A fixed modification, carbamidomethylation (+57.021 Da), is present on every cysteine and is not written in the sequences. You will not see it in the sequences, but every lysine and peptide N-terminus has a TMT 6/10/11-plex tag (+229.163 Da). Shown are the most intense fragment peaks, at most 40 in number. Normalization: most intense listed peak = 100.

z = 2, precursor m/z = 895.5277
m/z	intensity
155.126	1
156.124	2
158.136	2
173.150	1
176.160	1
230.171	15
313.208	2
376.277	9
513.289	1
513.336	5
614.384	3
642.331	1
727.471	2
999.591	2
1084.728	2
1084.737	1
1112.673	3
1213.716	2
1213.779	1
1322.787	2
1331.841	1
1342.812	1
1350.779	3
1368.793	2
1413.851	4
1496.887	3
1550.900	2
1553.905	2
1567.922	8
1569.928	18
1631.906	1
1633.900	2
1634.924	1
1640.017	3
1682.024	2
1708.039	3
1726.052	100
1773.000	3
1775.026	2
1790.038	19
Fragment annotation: y1 = 376.277 | y2 = 513.336 | y3 = 614.384 | y4 = 727.471 | y5 = 1084.728 | y6 = 1213.779 | y7 = 1342.812 | y8 = 1413.851 | b3-64 = 513.289 | b4-64 = 642.331 | b5-64 = 999.591 | b6-64 = 1112.673 | b7-64 = 1213.716 | b8-64 = 1350.779 | cleaved tag = 230.171
Top hit: M[Oxidation]AEEKLTHK
Conf.: very likely, 90%
Mods: oxidation on M1
Elemental formula: C70[13C]12H139N16[15N]3O22S
Error: +1.8 ppm
Protein: Stathmin (STMN1, P16949)
Location: 96-104
Taxon: Homo sapiens
Measured neutral mass: 1789.041 Da
Order not fixed by the main ion series: none

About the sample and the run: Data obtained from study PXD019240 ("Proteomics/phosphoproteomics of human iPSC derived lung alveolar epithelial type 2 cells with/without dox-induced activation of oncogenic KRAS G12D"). Source organism: Homo sapiens. Sample details: strain: iPSC line with NKX2-1 GFP and SFTPC tdTomato reporters; material: iPSC-derived alveolar epithelial type 2 cells; genotype: doxycycline-inducible KRAS G12D in AAVS1; extract: whole proteome; tmt mix: doxycycline vs vehicle. Proteins were cut into peptides with trypsin. Tandem mass spectra were obtained on Q Exactive HF-X. Note that fragments of known charge are reported as if singly charged.